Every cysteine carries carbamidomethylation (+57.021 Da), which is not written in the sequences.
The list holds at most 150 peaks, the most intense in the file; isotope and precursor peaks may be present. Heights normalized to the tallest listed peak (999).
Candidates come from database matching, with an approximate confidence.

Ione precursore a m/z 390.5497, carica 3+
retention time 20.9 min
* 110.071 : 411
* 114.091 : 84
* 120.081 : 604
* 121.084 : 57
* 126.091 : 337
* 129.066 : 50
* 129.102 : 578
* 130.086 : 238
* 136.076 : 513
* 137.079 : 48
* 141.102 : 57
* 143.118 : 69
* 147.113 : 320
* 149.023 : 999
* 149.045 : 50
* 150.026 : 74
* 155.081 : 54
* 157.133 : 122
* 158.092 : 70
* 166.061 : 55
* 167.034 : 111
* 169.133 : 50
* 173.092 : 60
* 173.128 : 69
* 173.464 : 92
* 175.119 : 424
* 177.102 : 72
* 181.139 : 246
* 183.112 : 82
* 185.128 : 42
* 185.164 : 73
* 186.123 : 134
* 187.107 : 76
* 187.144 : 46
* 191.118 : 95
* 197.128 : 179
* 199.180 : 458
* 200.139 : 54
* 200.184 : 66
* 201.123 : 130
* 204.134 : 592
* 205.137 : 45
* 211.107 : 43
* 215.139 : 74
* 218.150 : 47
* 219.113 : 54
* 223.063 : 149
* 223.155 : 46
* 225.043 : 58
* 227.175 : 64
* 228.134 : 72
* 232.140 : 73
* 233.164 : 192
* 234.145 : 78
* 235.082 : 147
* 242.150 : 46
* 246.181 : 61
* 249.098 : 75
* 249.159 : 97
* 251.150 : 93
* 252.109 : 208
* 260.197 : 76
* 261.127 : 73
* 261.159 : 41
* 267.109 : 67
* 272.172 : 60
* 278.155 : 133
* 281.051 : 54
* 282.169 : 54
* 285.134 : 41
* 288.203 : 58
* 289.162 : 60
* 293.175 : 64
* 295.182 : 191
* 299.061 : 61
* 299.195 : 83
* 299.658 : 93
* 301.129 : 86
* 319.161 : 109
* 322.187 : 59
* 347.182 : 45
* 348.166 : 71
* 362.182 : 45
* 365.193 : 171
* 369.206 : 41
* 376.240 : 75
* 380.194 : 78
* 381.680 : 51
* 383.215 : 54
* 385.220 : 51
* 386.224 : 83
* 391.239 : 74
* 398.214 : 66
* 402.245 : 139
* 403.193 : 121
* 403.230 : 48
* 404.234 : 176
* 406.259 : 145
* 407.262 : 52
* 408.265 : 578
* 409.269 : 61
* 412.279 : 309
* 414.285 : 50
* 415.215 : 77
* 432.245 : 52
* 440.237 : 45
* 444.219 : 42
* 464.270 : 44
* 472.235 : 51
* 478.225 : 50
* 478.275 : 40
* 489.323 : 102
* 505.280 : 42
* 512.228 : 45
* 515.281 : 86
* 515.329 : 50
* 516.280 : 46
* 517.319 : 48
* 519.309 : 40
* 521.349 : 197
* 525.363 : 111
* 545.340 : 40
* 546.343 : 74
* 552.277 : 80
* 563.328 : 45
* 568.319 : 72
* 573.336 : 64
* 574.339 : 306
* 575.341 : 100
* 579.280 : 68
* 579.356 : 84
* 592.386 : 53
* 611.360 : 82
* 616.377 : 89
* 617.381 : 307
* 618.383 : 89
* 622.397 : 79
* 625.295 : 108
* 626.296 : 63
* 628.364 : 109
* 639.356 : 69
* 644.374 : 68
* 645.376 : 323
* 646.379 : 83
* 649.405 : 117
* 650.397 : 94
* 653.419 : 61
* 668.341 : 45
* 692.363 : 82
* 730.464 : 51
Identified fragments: 110.07 is immonium H, 129.10 is y1-H2O, 130.09 is y1-NH3, 147.11 is y1, 186.12 is y2-H2O, 187.11 is y2-NH3, 199.18 is a2, 200.18 is a2 iso1, 204.13 is y2, 205.14 is y2 iso1, 227.18 is b2, 319.16 is y3, 383.22 is y7-CH4SO^2+, 415.22 is y7^2+, 432.25 is y4, 440.24 is y8-CH4SO^2+, 472.24 is y8^2+, 478.28 is b4, 515.28 is y5-CH4SO, 516.28 is y5-CH4SO iso1, 574.34 is b5-NH3, 575.34 is b5-NH3 iso1, 579.28 is y5, 628.36 is y6-CH4SO, 692.36 is y6
ID: LINHLM(+15.99)IDGK (high)
Theoretical neutral mass: 1168.6274 Da; Error: -0.1 ppm; Explained intensity: 24%; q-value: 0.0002; Neutral mass: 1168.627 Da

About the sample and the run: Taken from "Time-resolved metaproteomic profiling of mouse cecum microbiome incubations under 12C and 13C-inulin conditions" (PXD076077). The digesting enzyme was trypsin. Acquired on Orbitrap Fusion with HCD.